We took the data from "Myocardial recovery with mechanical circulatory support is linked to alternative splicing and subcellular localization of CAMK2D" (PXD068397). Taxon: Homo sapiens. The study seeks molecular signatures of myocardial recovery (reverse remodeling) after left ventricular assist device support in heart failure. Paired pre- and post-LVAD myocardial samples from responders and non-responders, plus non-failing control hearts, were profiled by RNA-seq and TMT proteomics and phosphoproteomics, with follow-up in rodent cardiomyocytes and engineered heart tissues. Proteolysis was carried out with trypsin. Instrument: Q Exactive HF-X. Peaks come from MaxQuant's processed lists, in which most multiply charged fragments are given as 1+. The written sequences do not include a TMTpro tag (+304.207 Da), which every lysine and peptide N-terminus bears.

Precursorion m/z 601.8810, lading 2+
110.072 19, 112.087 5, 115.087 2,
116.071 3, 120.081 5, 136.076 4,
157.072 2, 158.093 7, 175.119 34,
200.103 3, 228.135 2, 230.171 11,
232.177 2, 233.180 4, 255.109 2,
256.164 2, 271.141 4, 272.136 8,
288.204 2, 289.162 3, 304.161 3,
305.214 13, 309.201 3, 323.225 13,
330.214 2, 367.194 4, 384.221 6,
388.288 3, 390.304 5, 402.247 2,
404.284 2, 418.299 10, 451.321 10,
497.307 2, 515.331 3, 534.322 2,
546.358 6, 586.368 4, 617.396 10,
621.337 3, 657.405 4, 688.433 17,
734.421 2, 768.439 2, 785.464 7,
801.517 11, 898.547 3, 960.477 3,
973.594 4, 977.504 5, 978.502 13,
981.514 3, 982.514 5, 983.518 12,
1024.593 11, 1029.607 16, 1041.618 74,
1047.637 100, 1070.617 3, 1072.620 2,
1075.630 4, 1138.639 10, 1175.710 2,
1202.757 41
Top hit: LQAALINR
Posterior probability: 99%
Modified residues: only the fixed ones
Elemental formula: C47[13C]7H96N14[15N]2O14
Calculated monoisotopic mass: 1201.7467 Da
Error: +0.6 ppm
Bonds covered: 7 of 7
Protein: Golgin subfamily B member 1 (GOLGB1, Q14789)
Residues: 995-1002
Protein's organism: Homo sapiens
Order taken from the database: none
Fragment matches: imm(R-NH3) 112.09, y1-NH3 158.09, y1 175.12, internal AAL 256.16, internal QAA 271.14, y2-NH3 272.14, y2 289.16, intact tag 305.21, a1 390.30, y3 402.25, b1 418.30, y4 515.33, b2 546.36, y5 586.37, b3 617.40, y6 657.41, b4 688.43, y7-NH3 768.44, y7 785.46, b5 801.52, precursor 1202.76